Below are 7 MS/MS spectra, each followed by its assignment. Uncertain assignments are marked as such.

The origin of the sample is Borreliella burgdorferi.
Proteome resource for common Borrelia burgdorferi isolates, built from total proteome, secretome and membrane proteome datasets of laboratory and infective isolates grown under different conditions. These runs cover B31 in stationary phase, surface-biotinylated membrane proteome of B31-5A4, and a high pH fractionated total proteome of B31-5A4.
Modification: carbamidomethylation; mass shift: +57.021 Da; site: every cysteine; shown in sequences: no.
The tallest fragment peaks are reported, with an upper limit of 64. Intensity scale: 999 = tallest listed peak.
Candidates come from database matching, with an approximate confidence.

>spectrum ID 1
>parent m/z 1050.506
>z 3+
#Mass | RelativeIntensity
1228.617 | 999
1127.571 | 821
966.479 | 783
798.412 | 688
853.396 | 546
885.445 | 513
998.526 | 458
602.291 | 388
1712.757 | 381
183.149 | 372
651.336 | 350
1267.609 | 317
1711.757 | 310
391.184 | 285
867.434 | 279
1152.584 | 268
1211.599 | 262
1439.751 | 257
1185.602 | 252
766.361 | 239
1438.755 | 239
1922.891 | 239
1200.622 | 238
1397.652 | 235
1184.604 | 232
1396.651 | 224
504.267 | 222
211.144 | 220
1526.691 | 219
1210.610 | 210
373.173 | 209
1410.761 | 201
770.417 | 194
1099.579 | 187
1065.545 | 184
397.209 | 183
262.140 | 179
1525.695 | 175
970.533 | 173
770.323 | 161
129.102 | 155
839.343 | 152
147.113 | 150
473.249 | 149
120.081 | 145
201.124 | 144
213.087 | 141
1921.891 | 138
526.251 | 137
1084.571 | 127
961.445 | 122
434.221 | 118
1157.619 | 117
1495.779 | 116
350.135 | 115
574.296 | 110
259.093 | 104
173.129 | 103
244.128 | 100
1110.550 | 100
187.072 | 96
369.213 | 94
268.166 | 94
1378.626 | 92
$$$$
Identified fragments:
y1	147.11
y2	262.14
y3	391.18
y4	504.27
y5	651.34
y6	766.36
y7	853.40
y8	966.48
y9	1065.55
y10	1152.58
y11	1267.61
y12	1396.65
y13	1525.70
y15	1711.76
y17	1921.89
y17²⁺	961.45
y1-H2O	129.10
y2-H2O	244.13
y3-H2O	373.17
a2	201.12
int. PIG	268.17
int. SDF	350.14
int. TPIG	369.21
int. PIGE	397.21
int. PIGEE	526.25
imm. F	120.08
y12 13C	1397.65
y13 13C	1526.69
y15 13C	1712.76
y17 13C	1922.89
Top hit: (+42.01)-SVSREPVSLETPIGEEEDSVLSDFIEDK picked at isotope +1, probability 0.99
Calculated mass: 3147.4983 Da

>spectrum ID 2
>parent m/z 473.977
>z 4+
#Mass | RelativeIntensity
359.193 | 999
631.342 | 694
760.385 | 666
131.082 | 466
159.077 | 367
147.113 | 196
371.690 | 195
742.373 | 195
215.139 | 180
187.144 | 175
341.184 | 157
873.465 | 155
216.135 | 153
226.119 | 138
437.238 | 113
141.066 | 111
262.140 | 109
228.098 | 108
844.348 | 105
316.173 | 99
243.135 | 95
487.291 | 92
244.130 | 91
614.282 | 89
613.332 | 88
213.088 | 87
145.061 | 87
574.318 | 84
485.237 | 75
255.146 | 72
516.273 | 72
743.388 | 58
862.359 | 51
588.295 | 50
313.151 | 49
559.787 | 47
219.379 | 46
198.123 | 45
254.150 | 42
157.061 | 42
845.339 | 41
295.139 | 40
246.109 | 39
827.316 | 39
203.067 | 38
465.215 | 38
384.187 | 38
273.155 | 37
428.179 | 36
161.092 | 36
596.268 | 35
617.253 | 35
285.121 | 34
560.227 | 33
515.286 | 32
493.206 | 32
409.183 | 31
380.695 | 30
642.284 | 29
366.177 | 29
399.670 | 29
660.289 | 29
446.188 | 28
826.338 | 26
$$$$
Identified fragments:
y1	147.11
y2	262.14
y3	359.19
y4	487.29
y5	574.32
y6	631.34
y6²⁺	316.17
y7	760.39
y7²⁺	380.70
y8	873.47
y8²⁺	437.24
y10²⁺	516.27
y11²⁺	559.79
y12²⁺	588.30
b2	159.08
b3	246.11
b9	862.36
b14²⁺	660.29
y2-H2O	244.13
y3-H2O	341.18
y6-H2O	613.33
y7-H2O	742.37
y7-H2O²⁺	371.69
b2-H2O	141.07
b3-H2O	228.10
b9-H2O	844.35
b9-NH3	845.34
a2	131.08
int. GS	145.06
int. TL-CO	187.14
int. SK-H2O	198.12
int. SD	203.07
int. PD	213.09
int. TL	215.14
int. SK	216.14
int. LE	243.14
int. GSK-H2O	255.15
int. GSK	273.16
y7-H2O 13C	743.39
Top hit: GTSDKNN(+0.98)GSGTLEGSKPDK, probability 0.80; GTSDKN(+0.98)NGSGTLEGSKPDK, probability 0.20
Positional isomers that this scan does not fully resolve.

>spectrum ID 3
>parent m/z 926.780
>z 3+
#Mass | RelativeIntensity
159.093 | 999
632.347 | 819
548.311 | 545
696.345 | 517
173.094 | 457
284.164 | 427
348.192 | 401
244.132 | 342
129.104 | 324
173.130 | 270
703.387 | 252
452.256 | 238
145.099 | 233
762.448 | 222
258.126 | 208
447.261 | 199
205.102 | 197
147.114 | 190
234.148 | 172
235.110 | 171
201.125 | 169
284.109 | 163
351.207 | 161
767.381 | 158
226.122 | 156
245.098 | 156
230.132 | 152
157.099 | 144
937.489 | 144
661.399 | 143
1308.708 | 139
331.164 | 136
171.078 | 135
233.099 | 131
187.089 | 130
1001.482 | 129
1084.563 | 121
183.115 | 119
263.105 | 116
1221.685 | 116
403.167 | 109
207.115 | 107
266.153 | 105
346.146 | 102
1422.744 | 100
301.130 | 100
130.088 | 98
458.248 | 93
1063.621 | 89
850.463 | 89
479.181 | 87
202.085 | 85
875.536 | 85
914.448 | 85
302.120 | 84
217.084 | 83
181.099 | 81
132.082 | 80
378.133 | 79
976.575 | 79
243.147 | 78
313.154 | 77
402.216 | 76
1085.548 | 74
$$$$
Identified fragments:
y1	147.11
y2	234.15
y3	348.19
y4	447.26
y5	548.31
y6	661.40
y7	762.45
y8	875.54
y9	976.58
y10	1063.62
y12	1221.69
y13	1308.71
y14	1422.74
y1-H2O	129.10
y1-NH3	130.09
y3-NH3	331.16
y14-NH3²⁺	703.39
b9-H3PO4	914.45
a2	217.08
int. TAA-H2O	226.12
int. TAA	244.13
imm. W	159.09
Top hit: (+42.01)-DSSAAT(+79.97)KKTAAW(+15.99)NSGTSTLTITVNSK, probability 0.35; (+42.01)-DSS(+79.97)AATKKTAAW(+15.99)NSGTSTLTITVNSK, probability 0.30; (+42.01)-DSSAATKKT(+79.97)AAW(+15.99)NSGTSTLTITVNSK, probability 0.20; (+42.01)-DS(+79.97)SAATKKTAAW(+15.99)NSGTSTLTITVNSK, probability 0.10
Positional isomers that this scan does not fully resolve.

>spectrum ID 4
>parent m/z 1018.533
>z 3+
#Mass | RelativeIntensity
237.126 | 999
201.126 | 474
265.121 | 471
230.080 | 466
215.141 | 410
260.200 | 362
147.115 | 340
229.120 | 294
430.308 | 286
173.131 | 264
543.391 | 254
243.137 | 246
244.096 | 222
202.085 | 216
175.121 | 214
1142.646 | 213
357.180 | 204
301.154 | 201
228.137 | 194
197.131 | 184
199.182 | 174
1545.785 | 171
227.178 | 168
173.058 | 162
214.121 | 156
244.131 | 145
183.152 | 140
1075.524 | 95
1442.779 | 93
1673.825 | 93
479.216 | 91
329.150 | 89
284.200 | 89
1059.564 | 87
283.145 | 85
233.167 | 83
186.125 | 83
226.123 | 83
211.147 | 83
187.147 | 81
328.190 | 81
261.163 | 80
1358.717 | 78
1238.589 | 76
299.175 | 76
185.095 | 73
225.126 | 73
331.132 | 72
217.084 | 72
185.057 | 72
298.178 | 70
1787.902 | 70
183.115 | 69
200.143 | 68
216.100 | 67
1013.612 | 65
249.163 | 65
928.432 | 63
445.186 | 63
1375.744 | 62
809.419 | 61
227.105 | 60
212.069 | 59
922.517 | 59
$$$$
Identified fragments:
y1	147.12
y2	260.20
y3²⁺	187.15
y4	430.31
y5	543.39
y9	1013.61
y10	1142.65
b2	173.06
b3	230.08
b4	329.15
b11	1075.52
b12	1238.59
b3-H2O	212.07
a3	202.09
a4	301.15
int. GGV	214.12
int. GVS-H2O	226.12
int. GVS	244.13
int. ILG	284.20
int. NEL	357.18
Top hit: DGGVSGVNELFYM(+15.99)ILSNVENNEILGILK, probability 0.99
Calculated mass: 3052.5427 Da

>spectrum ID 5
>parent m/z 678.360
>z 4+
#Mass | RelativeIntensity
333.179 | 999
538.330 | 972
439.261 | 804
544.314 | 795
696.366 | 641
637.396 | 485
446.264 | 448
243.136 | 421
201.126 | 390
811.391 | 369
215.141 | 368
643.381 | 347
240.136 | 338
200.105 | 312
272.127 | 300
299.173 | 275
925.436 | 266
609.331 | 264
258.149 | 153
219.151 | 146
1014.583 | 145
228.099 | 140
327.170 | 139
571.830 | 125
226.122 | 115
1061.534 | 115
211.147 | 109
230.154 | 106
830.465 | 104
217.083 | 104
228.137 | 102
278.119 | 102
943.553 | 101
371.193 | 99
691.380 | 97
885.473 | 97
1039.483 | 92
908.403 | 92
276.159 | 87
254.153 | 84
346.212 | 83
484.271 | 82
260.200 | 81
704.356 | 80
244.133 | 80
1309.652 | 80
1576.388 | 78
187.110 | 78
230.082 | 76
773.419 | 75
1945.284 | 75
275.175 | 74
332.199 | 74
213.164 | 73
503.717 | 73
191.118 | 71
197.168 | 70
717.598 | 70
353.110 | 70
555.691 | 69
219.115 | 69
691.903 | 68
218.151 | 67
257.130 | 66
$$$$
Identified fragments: none made
Top hit: none found

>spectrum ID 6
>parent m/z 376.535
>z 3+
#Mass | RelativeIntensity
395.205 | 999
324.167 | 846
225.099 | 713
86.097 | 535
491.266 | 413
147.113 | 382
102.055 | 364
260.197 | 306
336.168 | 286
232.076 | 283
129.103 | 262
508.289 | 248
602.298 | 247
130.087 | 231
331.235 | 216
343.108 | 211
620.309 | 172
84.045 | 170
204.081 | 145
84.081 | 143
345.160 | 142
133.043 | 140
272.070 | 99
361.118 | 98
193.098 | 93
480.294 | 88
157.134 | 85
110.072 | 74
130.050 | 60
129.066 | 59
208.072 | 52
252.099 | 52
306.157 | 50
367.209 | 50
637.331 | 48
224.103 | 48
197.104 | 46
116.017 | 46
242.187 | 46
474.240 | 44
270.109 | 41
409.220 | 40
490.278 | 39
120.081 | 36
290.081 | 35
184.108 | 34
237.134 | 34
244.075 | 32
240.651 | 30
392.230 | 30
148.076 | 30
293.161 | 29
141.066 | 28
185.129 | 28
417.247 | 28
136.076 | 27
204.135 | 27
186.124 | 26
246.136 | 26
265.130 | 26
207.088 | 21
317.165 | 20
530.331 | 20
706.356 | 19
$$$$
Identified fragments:
y1	147.11
y2	260.20
y3	331.24
y4	491.27
y4²⁺	246.14
y5	620.31
b2	225.10
b3	324.17
b4	395.21
b5	508.29
b6	637.33
y1-H2O	129.10
y1-NH3	130.09
y2-H2O	242.19
y4-NH3	474.24
y5-H2O	602.30
b2-H2O	207.09
b3-H2O	306.16
b5-H2O	490.28
a2	197.10
a4	367.21
a5	480.29
int. AL-CO	157.13
int. AL	185.13
int. CA-CO	204.08
int. CA	232.08
int. HV	237.13
int. EC-H2O	272.07
int. EC	290.08
int. ECA-H2O	343.11
int. CAL	345.16
int. ECA	361.12
imm. E-H2O	84.05
imm. K-NH3	84.08
imm. L/I	86.10
imm. E	102.06
imm. H	110.07
imm. C(cam)	133.04
Top hit: SHVALECALK, probability 0.99
Calculated mass: 1126.5805 Da

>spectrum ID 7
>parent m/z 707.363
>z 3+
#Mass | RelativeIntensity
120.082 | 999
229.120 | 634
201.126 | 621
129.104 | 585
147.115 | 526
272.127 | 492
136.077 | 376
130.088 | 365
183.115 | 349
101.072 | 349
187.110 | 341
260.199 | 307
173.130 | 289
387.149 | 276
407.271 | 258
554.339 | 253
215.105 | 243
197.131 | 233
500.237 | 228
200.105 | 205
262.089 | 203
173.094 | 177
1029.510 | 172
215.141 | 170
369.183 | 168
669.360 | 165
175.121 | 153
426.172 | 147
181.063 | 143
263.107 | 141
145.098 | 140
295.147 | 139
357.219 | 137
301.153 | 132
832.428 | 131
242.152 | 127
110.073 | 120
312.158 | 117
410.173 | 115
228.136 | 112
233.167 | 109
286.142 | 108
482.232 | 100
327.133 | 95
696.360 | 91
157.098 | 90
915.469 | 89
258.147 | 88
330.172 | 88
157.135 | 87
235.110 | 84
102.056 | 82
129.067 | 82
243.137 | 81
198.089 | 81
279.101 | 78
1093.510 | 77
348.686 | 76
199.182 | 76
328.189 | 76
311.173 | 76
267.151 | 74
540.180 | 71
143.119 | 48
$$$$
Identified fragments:
y1	147.12
y2	260.20
y3	407.27
y4	554.34
y5	669.36
y6	832.43
y8	1093.51
b2	229.12
b3	328.19
b5	500.24
y1-H2O	129.10
y1-NH3	130.09
y7-CH4SO	915.47
y8-CH4SO	1029.51
b5-H2O	482.23
b7-H2O	696.36
a2	201.13
int. TA-CO	145.10
int. VG	157.10
int. TA	173.09
int. DV-CO	187.11
int. IT-H2O	197.13
int. AQ	200.11
int. DV	215.11
int. IT	215.14
int. IN	228.14
int. DF-CO	235.11
int. QI	242.15
int. NM(+15.99)	262.09
int. DF	263.11
int. FF-CO	267.15
int. DVG	272.13
int. YD	279.10
int. GDI	286.14
int. FF	295.15
int. TAQ	301.15
int. DIT-H2O	312.16
int. DIT	330.17
int. DVGD	387.15
int. DFF	410.17
int. YDF	426.17
int. NM(+15.99)YD	540.18
imm. Q	101.07
imm. F	120.08
imm. Y	136.08
Top hit: IDVGDITAQINM(+15.99)YDFFIK picked at isotope +1, probability 0.95
Calculated mass: 2118.0343 Da